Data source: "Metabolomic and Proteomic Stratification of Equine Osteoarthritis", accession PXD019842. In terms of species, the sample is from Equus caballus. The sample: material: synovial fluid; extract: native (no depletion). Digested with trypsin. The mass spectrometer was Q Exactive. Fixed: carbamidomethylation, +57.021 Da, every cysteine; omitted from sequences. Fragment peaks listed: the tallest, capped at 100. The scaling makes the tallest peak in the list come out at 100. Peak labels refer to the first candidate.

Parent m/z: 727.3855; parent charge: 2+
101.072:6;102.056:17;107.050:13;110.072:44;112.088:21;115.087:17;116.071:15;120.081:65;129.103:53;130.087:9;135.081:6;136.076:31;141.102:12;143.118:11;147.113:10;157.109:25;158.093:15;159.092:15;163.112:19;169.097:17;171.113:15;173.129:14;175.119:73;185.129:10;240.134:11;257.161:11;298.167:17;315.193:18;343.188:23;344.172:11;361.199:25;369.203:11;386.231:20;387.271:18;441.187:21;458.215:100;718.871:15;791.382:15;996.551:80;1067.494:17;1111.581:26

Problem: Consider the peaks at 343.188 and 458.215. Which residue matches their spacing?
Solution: Peak-to-peak difference 115.027; matches asparagine (N) with deamidation, residue mass 115.027.

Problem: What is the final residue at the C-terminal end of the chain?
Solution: That is arginine (R).

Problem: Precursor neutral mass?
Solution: Using (m/z − 1.00728) × 2, the mass is 1452.756 Da.

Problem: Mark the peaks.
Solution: 175.12 -> y1 +R, 387.27 -> y3 +LV, 996.55 -> y8, 1111.58 -> y9 +N[Deamidated], 343.19 -> b2 +RW, 458.22 -> b3 +N[Deamidated], 791.38 -> b6 +GYL, 1067.49 -> b8 +FE, 157.11 -> y1-H2O, 158.09 -> y1-NH3, 257.16 -> y2-NH3, 441.19 -> b3-NH3, 315.19 -> a2, 718.87 -> prec-NH3^2+, 102.06 -> imm(E), 112.09 -> imm(R-NH3), 120.08 -> imm(F), 136.08 -> imm(Y), 159.09 -> imm(W)

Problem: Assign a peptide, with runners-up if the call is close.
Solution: RWN[Deamidated]GYLFELVR
Confidence: very strong

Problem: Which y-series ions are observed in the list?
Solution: y1, y3, y8 and y9.

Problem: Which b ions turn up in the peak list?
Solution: b2, b3, b6 and b8.